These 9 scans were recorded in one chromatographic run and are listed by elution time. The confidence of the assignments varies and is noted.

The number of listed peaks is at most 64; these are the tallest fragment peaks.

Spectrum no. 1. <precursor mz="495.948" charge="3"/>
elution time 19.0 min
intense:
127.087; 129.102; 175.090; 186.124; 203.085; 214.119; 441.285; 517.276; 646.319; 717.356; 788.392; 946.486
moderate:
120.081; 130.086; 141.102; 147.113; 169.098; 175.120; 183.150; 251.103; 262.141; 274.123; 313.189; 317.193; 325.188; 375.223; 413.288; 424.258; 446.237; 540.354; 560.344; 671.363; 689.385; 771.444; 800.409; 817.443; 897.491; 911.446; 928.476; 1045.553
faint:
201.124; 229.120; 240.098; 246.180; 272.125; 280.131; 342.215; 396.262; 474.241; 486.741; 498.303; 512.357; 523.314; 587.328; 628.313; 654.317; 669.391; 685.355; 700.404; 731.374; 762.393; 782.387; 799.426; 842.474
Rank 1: KVNVVEQEK(cam)IDK, probability 0.75
Interpreted peaks: 129.102 = y(1)-H2O, 130.086 = y(1)-NH3, 147.113 = y(1), 262.141 = y(2), 313.189 = int. VNV, 325.188 = b(3)-NH3, 342.215 = b(3), 375.223 = y(3), 413.288 = a(4), 424.258 = b(4)-NH3, 441.285 = b(4), 512.357 = a(5), 540.354 = b(5), 560.344 = y(4), 669.391 = b(6), 671.363 = y(5)-H2O, 689.385 = y(5), 799.426 = y(6)-H2O, 800.409 = y(6)-NH3, 817.443 = y(6), 928.476 = y(7)-H2O, 946.486 = y(7), 1045.553 = y(8)

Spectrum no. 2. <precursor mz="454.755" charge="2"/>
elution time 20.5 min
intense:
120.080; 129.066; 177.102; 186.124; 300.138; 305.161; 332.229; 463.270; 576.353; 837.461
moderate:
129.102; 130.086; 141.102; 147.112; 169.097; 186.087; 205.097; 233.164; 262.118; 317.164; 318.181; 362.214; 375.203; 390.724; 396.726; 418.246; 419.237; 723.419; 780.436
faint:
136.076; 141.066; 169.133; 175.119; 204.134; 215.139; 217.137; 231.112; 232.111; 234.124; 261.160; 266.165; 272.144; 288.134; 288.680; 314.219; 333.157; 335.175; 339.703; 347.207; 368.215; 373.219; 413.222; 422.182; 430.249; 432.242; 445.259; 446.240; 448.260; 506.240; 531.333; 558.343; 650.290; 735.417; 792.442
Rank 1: AGGFLMK(cam)K, probability 0.75
Interpreted peaks: 120.080 = imm. F, 129.066 = b(2), 129.102 = y(1)-H2O, 130.086 = y(1)-NH3, 147.112 = y(1), 177.102 = int. GF-CO, 186.087 = b(3), 205.097 = int. GF, 233.164 = int. FL-CO, 261.160 = int. FL, 262.118 = int. GGF, 288.680 = y(4)^2, 305.161 = a(4), 314.219 = y(2)-H2O, 317.164 = int. MK(cam), 318.181 = int. GFL, 332.229 = y(2), 333.157 = b(4), 362.214 = y(5)^2, 375.203 = int. GGFL, 390.724 = y(6)^2, 418.246 = a(5), 419.237 = y(7)^2, 430.249 = int. LMK(cam), 445.259 = y(3)-H2O, 446.240 = b(5), 463.270 = y(3), 558.343 = y(4)-H2O, 576.353 = y(4), 723.419 = y(5), 780.436 = y(6), 837.461 = y(7)

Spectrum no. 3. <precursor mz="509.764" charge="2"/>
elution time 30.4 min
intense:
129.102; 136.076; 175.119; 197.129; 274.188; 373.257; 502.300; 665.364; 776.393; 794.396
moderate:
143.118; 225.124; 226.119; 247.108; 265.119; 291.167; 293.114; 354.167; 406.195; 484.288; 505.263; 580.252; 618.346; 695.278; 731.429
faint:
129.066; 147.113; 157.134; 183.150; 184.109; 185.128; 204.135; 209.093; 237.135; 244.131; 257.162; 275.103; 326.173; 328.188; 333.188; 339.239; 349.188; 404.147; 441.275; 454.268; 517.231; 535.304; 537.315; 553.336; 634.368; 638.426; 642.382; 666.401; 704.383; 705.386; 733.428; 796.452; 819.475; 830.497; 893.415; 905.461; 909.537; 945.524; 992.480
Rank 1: E(-h2o)IEYEVVR, probability 0.75 / EIE(-h2o)YEVVR, probability 0.10
Interpreted peaks for the leading candidate: 136.076 = imm. Y, 175.119 = y(1), 197.129 = a(2), 225.124 = b(2), 257.162 = y(2)-NH3, 265.119 = int. EY-CO, 274.188 = y(2), 275.103 = int. EY-H2O, 293.114 = int. EY, 326.173 = a(3), 328.188 = int. EVV, 333.188 = y(5)^2, 354.167 = b(3), 373.257 = y(3), 484.288 = y(4)-H2O, 502.300 = y(4), 517.231 = b(4), 665.364 = y(5), 776.393 = y(6)-H2O

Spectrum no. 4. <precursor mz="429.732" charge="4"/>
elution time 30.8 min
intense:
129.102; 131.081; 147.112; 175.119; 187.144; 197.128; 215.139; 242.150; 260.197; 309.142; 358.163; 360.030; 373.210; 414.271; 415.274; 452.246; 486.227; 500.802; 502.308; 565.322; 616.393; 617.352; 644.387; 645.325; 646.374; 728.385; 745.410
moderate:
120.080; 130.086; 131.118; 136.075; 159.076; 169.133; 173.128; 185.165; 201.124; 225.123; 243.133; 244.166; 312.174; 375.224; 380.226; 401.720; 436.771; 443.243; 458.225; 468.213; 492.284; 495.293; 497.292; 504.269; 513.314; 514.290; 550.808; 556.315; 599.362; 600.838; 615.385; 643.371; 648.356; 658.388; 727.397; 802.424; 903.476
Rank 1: IQDTIEITGTFK(cam)HR, probability 0.75
Interpreted peaks: 120.080 = imm. F, 175.119 = y(1), 225.123 = b(2)-NH3, 242.150 = b(2), 312.174 = y(2), 373.210 = y(5)^2, 401.720 = y(6)^2, 443.243 = y(7)-H2O^2, 452.246 = y(7)^2, 458.225 = b(4), 497.292 = y(3), 727.397 = y(5)-H2O, 728.385 = y(5)-NH3, 745.410 = y(5), 802.424 = y(6), 903.476 = y(7)

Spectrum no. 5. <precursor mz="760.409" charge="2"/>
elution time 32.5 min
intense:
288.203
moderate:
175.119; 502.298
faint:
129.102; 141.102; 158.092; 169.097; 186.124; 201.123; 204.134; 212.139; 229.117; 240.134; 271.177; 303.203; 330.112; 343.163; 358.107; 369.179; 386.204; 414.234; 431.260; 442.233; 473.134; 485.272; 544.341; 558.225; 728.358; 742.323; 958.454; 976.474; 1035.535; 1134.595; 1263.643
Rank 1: AK(cam)EVGADFTIQVGK, probability 0.65 / (cam)-AKEVGADFTIQVGK, probability 0.10
Interpreted peaks for the leading candidate: 129.102 = y(1)-H2O, 186.124 = y(2)-H2O, 204.134 = y(2), 240.134 = b(2)-NH3, 303.203 = y(3), 369.179 = b(3)-NH3, 386.204 = b(3), 414.234 = y(4)-NH3, 431.260 = y(4), 485.272 = b(4), 544.341 = y(5), 728.358 = b(7), 958.454 = b(9)-H2O, 976.474 = b(9), 1035.535 = y(10), 1263.643 = y(12)

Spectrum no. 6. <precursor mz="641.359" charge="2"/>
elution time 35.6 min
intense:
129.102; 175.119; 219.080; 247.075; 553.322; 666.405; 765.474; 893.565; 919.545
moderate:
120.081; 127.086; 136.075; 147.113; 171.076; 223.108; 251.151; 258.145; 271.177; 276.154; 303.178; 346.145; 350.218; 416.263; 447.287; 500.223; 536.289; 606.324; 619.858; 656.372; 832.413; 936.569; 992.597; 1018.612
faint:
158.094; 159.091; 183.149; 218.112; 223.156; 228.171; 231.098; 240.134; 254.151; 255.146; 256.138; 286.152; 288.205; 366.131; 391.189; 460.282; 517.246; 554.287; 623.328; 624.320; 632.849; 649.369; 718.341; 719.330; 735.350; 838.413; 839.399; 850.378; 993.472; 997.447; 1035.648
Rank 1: DMVK(carb)VLHIQR, probability 0.90
Modifications: carbamylation on K4
Interpreted peaks: 158.094 = y(1)-NH3, 175.119 = y(1), 219.080 = a(2), 223.156 = int. LH-CO, 247.075 = b(2), 251.151 = int. LH, 271.177 = int. VK(carb), 286.152 = y(2)-NH3, 303.178 = y(2), 346.145 = b(3), 350.218 = int. VLH, 416.263 = y(3), 460.282 = y(7)-NH3^2, 500.223 = b(4)-NH3, 517.246 = b(4), 536.289 = y(4)-NH3, 553.322 = y(4), 632.849 = precursor-NH3^2, 666.405 = y(5), 765.474 = y(6), 919.545 = y(7)-NH3, 936.569 = y(7), 1018.612 = y(8)-NH3, 1035.648 = y(8)

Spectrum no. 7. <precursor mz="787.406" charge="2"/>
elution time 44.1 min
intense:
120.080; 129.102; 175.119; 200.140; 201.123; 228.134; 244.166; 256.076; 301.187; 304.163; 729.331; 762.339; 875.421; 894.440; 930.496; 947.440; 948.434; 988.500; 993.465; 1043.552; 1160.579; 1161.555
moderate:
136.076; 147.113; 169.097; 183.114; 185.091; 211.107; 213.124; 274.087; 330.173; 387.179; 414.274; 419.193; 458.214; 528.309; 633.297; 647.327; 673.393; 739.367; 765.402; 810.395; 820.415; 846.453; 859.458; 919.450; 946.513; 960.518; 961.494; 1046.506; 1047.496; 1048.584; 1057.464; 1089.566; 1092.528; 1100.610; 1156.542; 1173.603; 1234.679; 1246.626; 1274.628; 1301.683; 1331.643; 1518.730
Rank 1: M(ox)T(-h2o)ALAQDFAVNLGPK, probability 0.80
Interpreted peaks: 120.080 = imm. F, 129.102 = y(1)-H2O, 147.113 = y(1), 244.166 = y(2), 301.187 = y(3), 414.274 = y(4), 528.309 = y(5), 729.331 = b(7), 947.440 = b(9), 960.518 = y(9), 1046.506 = b(10)

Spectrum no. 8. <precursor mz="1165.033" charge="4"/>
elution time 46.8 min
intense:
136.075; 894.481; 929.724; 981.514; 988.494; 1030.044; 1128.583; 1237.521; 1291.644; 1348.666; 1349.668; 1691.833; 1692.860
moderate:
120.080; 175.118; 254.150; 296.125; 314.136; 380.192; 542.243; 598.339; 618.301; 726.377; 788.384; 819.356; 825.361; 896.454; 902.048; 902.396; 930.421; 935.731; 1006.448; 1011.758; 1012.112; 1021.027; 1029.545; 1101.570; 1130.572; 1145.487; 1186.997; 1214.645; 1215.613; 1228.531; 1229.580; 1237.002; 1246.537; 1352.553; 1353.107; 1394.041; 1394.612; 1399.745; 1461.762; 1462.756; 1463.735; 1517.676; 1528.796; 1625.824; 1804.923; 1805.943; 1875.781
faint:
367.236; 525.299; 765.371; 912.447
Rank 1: LEHTHFFSHHGEGGHYHYDTTPDTVEYLGYFSPAQFLYR as its M+1 isotope, probability 0.90
Modifications: none
Interpreted peaks: 120.080 = imm. F, 136.075 = imm. Y, 175.118 = y(1), 296.125 = int. TPD-H2O, 314.136 = int. TPD, 380.192 = b(3), 542.243 = int. PDTVE, 598.339 = y(4), 618.301 = b(5), 765.371 = b(6), 894.481 = y(7), 912.447 = b(7), 981.514 = y(8), 1128.583 = y(9), 1291.644 = y(10), 1348.666 = y(11), 1349.668 = y(11)+i, 1461.762 = y(12), 1462.756 = y(12)+i

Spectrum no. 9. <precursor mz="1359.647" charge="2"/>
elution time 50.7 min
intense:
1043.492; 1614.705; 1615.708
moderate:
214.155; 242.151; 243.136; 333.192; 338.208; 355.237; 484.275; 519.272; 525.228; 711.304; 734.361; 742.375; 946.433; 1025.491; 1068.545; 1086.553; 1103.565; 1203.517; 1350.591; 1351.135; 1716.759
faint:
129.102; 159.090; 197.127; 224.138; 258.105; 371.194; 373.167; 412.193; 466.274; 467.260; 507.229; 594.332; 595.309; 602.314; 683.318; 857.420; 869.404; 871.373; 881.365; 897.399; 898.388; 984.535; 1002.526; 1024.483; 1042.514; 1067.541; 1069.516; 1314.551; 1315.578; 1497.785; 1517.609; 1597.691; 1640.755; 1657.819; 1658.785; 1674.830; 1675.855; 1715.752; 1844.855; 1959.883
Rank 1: QLLEQFDKTPWQC(cam)PPDSQWWK as its M+1 isotope, probability 0.98
Modifications: carbamidomethylation on C13
Interpreted peaks: 129.102 = y(1)-H2O, 159.090 = imm. W, 214.155 = a(2), 224.138 = b(2)-H2O, 242.151 = b(2), 333.192 = y(2), 338.208 = b(3)-NH3, 355.237 = b(3), 371.194 = int. LEQ, 373.167 = int. WW, 466.274 = b(4)-H2O, 484.275 = b(4), 519.272 = y(3), 525.228 = int. PPDSQ, 594.332 = b(5)-H2O, 595.309 = b(5)-NH3, 711.304 = int. PPDSQW, 734.361 = y(5), 742.375 = b(6)-NH3, 857.420 = b(7)-NH3, 946.433 = y(7), 984.535 = b(8)-H2O, 1002.526 = b(8), 1025.491 = y(8)-H2O, 1043.492 = y(8), 1086.553 = b(9)-NH3, 1103.565 = b(9), 1203.517 = y(9), 1314.551 = y(10)-NH3, 1597.691 = y(12)-NH3, 1614.705 = y(12), 1615.708 = y(12)+i, 1715.752 = y(13), 1716.759 = y(13)+i

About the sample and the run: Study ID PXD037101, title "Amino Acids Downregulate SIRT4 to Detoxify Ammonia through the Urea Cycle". Species of origin: Mus musculus. Sample conditions: material: liver; extract: carbamyl-lysine peptide immunoenrichment. Digestion protease: trypsin. Fragment spectra were generated by HCD and measured on Orbitrap Fusion Lumos.